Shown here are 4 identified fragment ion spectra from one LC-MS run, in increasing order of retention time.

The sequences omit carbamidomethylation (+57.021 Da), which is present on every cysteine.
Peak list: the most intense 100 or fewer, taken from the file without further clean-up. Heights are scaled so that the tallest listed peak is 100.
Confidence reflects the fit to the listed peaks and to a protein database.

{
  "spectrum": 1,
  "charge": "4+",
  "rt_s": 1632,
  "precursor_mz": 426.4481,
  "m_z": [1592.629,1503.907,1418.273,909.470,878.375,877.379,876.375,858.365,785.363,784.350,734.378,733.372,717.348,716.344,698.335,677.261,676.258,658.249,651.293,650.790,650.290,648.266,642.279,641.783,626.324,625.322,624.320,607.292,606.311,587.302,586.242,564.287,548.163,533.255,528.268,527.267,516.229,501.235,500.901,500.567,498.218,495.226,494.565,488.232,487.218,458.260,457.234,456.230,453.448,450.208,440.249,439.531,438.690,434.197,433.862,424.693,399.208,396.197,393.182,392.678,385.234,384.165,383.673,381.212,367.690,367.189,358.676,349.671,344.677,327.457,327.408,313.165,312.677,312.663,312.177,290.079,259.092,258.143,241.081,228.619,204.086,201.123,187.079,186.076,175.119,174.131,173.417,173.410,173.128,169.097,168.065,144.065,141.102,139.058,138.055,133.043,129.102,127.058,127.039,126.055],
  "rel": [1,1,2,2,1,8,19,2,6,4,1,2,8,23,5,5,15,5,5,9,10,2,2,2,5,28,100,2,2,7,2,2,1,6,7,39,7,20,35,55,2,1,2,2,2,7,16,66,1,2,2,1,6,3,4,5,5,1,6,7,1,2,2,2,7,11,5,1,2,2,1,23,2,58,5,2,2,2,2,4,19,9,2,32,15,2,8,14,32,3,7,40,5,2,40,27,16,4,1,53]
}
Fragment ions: y1 +R = 175.119 | y2 +H = 312.177 | y3 +S = 399.208 | y4 +G = 456.230 | y4 2+ = 228.619 | y5 +A = 527.267 | y6 +P = 624.320 | y6 2+ = 312.663 | y7 +C = 784.350 | y7 2+ = 392.678 | y10 2+ +EEE = 586.242 | y11 2+ +K = 650.290 | y11 3+ = 433.862 | b2 +SL = 201.123 | b4 +KE = 458.260 | b5 +E = 587.302 | b6 +E = 716.344 | b6 2+ = 358.676 | b7 +C = 876.375 | b7 2+ = 438.690 | b8 2+ +P = 487.218 | y6-H2O = 606.311 | y6-NH3 = 607.292 | y7-H2O 2+ = 383.673 | y7-NH3 2+ = 384.165 | b4-H2O = 440.249 | b6-H2O = 698.335 | b6-H2O 2+ = 349.671 | b7-H2O = 858.365 | a2 = 173.128 | HexNAc fragment = 138.055 | HexNAc fragment = 144.065 | HexNAc-2H2O = 168.065 | HexNAc-H2O = 186.076 | HexNAc = 204.086 | Y0 3+ = 500.567 | int PA-CO = 141.102 | int PA = 169.097 | int EE-H2O = 241.081 | int KE = 258.143 | int EE = 259.092 | int EC = 290.079 | int PAGSH = 450.208 | int KEEE = 516.229 | int EEEC = 548.163 | Imm-C(cam) = 133.043 | HexNAc fragment 13C = 139.058 | a2 13C = 174.131 | HexNAc-H2O 13C = 187.079 | y6 2+ 13C = 313.165 | y7 2+ 13C = 393.182 | y11 3+ 13C = 434.197 | y4 13C = 457.234 | Y0 3+ 13C = 500.901 | Y0 3+ 13C2 = 501.235 | y5 13C = 528.268 | y6 13C = 625.322 | y6 13C2 = 626.324 | y11 2+ 13C = 650.790 | y11 2+ 13C2 = 651.293 | b6 13C = 717.348 | b7 13C = 877.379 | b7 13C2 = 878.375
Ranked matches:
1) SLKEEECPAGSHR with O-linked sugar of composition HexNAc1 (+203.079 Da) (unlocalised) - 90%

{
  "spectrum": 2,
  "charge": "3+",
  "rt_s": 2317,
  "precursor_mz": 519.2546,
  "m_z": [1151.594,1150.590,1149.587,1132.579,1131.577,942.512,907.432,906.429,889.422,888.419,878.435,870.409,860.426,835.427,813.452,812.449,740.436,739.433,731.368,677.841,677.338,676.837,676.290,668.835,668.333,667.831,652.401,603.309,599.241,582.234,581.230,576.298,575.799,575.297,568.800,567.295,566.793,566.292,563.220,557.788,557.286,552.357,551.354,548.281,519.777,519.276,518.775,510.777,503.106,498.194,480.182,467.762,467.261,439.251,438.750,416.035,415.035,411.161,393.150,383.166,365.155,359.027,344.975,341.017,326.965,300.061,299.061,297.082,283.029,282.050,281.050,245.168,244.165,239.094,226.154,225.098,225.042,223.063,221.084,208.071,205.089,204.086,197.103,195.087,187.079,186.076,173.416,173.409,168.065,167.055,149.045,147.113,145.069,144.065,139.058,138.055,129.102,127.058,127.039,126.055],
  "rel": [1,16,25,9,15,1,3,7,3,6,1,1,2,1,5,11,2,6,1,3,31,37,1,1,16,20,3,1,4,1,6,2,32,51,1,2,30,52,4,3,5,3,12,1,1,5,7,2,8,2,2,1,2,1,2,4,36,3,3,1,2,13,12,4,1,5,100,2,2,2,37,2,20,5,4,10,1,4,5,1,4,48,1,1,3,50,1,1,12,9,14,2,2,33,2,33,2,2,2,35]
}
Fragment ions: y1 +K = 147.113 | y2 +P = 244.165 | y5 +PPL = 551.354 | y6 +T = 652.401 | y7 +S = 739.433 | y8 2+ +H = 438.750 | y9 2+ +G = 467.261 | y10 2+ +S = 510.777 | b4 = 411.161 | b5 +S = 498.194 | b6 +T = 599.241 | b9 +PPL = 906.429 | y1-H2O = 129.102 | y2-H2O = 226.154 | b4-H2O = 393.150 | b5-H2O = 480.182 | b6-H2O = 581.230 | b9-H2O = 888.419 | a4 = 383.166 | a9 = 878.435 | HexNAc fragment = 138.055 | HexNAc fragment = 144.065 | HexNAc-2H2O = 168.065 | HexNAc-H2O = 186.076 | HexNAc = 204.086 | Y0 2+ = 575.297 | Y1 2+ = 676.837 | Y0 = 1149.587 | int GH = 195.087 | int HS-CO = 197.103 | int HS = 225.098 | HexNAc fragment 13C = 139.058 | HexNAc fragment 13C = 145.069 | HexNAc-H2O 13C = 187.079 | HexNAc 13C = 205.089 | y2 13C = 245.168 | y8 2+ 13C = 439.251 | y9 2+ 13C = 467.762 | y5 13C = 552.357 | Y0 2+ 13C = 575.799 | Y0 2+ 13C2 = 576.298 | b6-H2O 13C = 582.234 | Y1 2+ 13C = 677.338 | Y1 2+ 13C2 = 677.841 | y7 13C = 740.436 | b9-H2O 13C = 889.422 | b9 13C = 907.432 | Y0 13C = 1150.590 | Y0 13C2 = 1151.594
Ranked matches:
1) ESGHSTPPLPK with O-linked sugar of composition HexNAc2 (+406.159 Da); the site is not settled - 90%

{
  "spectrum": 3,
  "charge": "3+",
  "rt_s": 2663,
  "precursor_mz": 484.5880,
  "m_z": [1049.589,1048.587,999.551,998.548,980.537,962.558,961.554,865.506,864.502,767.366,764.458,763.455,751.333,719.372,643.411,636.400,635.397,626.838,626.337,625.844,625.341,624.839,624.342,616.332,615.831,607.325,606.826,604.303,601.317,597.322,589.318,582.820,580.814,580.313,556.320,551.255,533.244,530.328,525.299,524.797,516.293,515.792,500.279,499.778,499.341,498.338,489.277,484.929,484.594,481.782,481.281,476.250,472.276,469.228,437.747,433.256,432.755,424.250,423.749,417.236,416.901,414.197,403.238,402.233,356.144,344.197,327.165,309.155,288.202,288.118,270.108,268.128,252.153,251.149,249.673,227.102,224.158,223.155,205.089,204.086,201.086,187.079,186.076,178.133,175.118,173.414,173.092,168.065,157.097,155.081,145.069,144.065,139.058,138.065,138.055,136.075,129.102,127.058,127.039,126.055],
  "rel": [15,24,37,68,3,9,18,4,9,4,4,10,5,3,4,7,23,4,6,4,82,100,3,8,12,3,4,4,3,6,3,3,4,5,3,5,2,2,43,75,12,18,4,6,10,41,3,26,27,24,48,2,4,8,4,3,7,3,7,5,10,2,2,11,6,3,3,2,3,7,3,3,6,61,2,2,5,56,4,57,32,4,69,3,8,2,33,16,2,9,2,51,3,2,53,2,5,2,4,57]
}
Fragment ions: y1 +R = 175.118 | y2 +L = 288.202 | y4 +PL = 498.338 | y4 2+ = 249.673 | y5 +H = 635.397 | y6 +Q = 763.455 | y7 +T = 864.502 | y7 2+ = 432.755 | y8 +P = 961.554 | y8 2+ = 481.281 | y9 +S = 1048.587 | y9 2+ = 524.797 | y10 2+ +E = 589.318 | b2 +AE = 201.086 | b3 +S = 288.118 | b7 = 751.333 | y7-H2O 2+ = 423.749 | y8-H2O 2+ = 472.276 | y9-H2O 2+ = 515.792 | y10-H2O 2+ = 580.313 | b3-H2O = 270.108 | a2 = 173.092 | HexNAc fragment = 138.055 | HexNAc fragment = 144.065 | HexNAc-2H2O = 168.065 | HexNAc-H2O = 186.076 | HexNAc = 204.086 | Y0 2+ = 624.839 | int PTQ-H2O = 309.155 | int PTQ = 327.165 | int SPTQ = 414.197 | HexNAc fragment 13C = 139.058 | HexNAc fragment 13C = 145.069 | HexNAc-H2O 13C = 187.079 | HexNAc 13C = 205.089 | y7-H2O 2+ 13C = 424.250 | y7 2+ 13C = 433.256 | y8 2+ 13C = 481.782 | y4 13C = 499.341 | y9-H2O 2+ 13C = 516.293 | y9 2+ 13C = 525.299 | y10-H2O 2+ 13C = 580.814 | Y0 2+ 13C = 625.341 | Y0 2+ 13C2 = 625.844 | y5 13C = 636.400 | y6 13C = 764.458 | y7 13C = 865.506 | y8 13C = 962.558 | y9 13C = 1049.589
Ranked matches:
1) AESPTQHPLLR, carrying O-linked sugar of composition HexNAc1 (+203.079 Da) at an undetermined site - 90%

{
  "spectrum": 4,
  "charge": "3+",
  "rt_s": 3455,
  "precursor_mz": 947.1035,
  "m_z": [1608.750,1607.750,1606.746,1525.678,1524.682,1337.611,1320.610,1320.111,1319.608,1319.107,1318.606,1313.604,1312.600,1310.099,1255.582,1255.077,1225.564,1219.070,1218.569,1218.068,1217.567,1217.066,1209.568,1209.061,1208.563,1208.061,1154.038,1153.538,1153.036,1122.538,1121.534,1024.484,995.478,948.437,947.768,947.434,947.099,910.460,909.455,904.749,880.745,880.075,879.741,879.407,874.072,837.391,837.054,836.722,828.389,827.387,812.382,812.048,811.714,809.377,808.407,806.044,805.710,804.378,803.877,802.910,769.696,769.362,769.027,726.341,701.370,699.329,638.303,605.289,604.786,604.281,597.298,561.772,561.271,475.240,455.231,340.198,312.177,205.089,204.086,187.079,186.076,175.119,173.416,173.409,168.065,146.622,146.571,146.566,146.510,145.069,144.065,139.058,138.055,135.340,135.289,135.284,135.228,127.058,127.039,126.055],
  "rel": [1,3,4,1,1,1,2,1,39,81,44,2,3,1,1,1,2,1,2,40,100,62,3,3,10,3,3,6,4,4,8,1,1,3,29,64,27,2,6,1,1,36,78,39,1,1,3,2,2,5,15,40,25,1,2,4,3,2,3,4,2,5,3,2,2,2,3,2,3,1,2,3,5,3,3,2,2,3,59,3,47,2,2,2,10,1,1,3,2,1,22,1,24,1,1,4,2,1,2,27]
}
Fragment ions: y1 +R = 175.119 | y2 +H = 312.177 | y3 +Y = 475.240 | y4 +Y = 638.303 | y6 +GL = 808.407 | y7 +T = 909.455 | y7 2+ = 455.231 | y8 +D = 1024.484 | y9 +P = 1121.534 | y9 2+ = 561.271 | y10 +S = 1208.563 | y10 2+ = 604.786 | y11 +E = 1337.611 | y14 +PAT = 1606.746 | y14 2+ = 803.877 | y20 2+ = 1153.036 | y20 3+ = 769.027 | b6 = 597.298 | b7 +E = 726.341 | b8 +T = 827.387 | b10 +PA = 995.478 | b12 +TE = 1225.564 | b13 +S = 1312.600 | b15 +PD = 1524.682 | b8-H2O = 809.377 | b12-H2O 2+ = 604.281 | HexNAc fragment = 138.055 | HexNAc fragment = 144.065 | HexNAc-2H2O = 168.065 | HexNAc-H2O = 186.076 | HexNAc = 204.086 | Y0 3+ = 811.714 | Y1 3+ = 879.407 | Y0 2+ = 1217.066 | Y1 2+ = 1318.606 | p 3+ = 947.099 | int PNK = 340.198 | int PNKEET = 699.329 | HexNAc fragment 13C = 139.058 | HexNAc fragment 13C = 145.069 | HexNAc-H2O 13C = 187.079 | HexNAc 13C = 205.089 | y9 2+ 13C = 561.772 | y10 2+ 13C = 605.289 | y20 3+ 13C = 769.362 | y20 3+ 13C2 = 769.696 | y14 2+ 13C = 804.378 | Y0 3+ 13C = 812.048 | Y0 3+ 13C2 = 812.382 | b8 13C = 828.389 | Y1 3+ 13C = 879.741 | Y1 3+ 13C2 = 880.075 | y7 13C = 910.460 | p 3+ 13C = 947.434 | p 3+ 13C2 = 947.768 | y9 13C = 1122.538 | y20 2+ 13C = 1153.538 | y20 2+ 13C2 = 1154.038 | y10 13C = 1209.568 | Y0 2+ 13C = 1217.567 | Y0 2+ 13C2 = 1218.068 | Y0 2+ 13C3 = 1218.569 | b13 13C = 1313.604 | Y1 2+ 13C = 1319.107 | Y1 2+ 13C2 = 1319.608 | Y1 2+ 13C3 = 1320.111 | b15 13C = 1525.678 | y14 13C = 1607.750 | y14 13C2 = 1608.750
Ranked matches:
1) GAPNKEETPATESPDTGLYYHR with O-linked sugar of composition HexNAc2 (+406.159 Da); the site is not settled - 90%

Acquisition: The origin of the sample is Homo sapiens. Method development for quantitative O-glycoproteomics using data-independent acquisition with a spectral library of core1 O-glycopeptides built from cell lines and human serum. Protease used: trypsin. Measured on Orbitrap Fusion (HCD).